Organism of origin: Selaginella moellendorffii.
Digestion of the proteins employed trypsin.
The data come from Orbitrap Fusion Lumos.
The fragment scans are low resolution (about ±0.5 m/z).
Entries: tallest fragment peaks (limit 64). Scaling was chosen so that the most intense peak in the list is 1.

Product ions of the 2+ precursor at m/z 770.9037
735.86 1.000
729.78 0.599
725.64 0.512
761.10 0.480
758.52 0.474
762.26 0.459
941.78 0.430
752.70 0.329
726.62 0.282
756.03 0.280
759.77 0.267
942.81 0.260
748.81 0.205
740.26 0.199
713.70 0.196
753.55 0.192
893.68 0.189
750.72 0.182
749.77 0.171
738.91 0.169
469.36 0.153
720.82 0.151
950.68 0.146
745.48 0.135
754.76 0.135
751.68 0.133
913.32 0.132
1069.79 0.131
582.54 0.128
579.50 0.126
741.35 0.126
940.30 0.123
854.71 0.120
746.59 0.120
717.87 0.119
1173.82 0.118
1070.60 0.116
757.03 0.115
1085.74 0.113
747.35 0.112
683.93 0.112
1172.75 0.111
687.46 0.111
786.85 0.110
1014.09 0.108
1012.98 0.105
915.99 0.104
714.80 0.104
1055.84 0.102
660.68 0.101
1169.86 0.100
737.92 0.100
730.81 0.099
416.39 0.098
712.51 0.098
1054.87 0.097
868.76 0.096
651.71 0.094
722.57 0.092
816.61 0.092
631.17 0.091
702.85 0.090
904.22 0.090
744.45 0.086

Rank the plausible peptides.
EGNADISEPVLIQR (prob. 99%)

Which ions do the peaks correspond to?
m/z 416.39: y3
m/z 687.46: b7
m/z 725.64: y6
m/z 726.62: y6 13C
m/z 854.71: y7
m/z 913.32: b9
m/z 941.78: y8
m/z 942.81: y8 13C